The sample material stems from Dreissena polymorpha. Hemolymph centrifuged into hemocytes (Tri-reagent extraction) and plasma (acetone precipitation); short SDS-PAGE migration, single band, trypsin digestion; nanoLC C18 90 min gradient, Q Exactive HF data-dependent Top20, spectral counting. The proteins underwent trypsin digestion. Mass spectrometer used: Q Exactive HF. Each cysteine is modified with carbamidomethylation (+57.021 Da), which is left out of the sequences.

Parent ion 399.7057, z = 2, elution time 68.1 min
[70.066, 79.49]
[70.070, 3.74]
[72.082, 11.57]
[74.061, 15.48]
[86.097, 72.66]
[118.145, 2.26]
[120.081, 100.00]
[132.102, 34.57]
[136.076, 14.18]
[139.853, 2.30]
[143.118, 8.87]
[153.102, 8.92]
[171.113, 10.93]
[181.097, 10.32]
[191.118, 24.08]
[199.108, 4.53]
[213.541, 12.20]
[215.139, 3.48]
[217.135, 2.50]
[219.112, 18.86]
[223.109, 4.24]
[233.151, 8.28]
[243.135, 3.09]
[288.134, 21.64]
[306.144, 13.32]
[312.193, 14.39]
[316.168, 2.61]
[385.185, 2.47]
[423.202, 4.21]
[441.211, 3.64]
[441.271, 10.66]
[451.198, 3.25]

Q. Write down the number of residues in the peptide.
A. It contains 7 residues.

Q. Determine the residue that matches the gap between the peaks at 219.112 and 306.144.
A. Gap of 87.032 observed, consistent with residue mass 87.032 for serine (S).

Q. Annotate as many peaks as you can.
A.
| m/z | ion |
|---|---|
| 132.10 | y1 +L |
| 233.15 | y2 +T |
| 219.11 | b2 +FA |
| 306.14 | b3 +S |
| 215.14 | y2-H2O |
| 312.19 | y3-H2O |
| 288.13 | b3-H2O |
| 451.20 | b4-H2O |
| 191.12 | a2 |
| 171.11 | internal PT-CO |
| 181.10 | internal PT-H2O |
| 199.11 | internal PT |
| 70.07 | imm. P |
| 74.06 | imm. T |
| 86.10 | imm. L/I |
| 120.08 | imm. F |
| 136.08 | imm. Y |

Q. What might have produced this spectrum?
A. FASYPTL
Probability correct: 90%
Other possibilities: none

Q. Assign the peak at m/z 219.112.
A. The peak at m/z 219.112 comes from b2, that is, the first 2 residues (FA), charge 1+.

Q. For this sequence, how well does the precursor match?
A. theoretical_mz=399.7053; error=+1.1 ppm.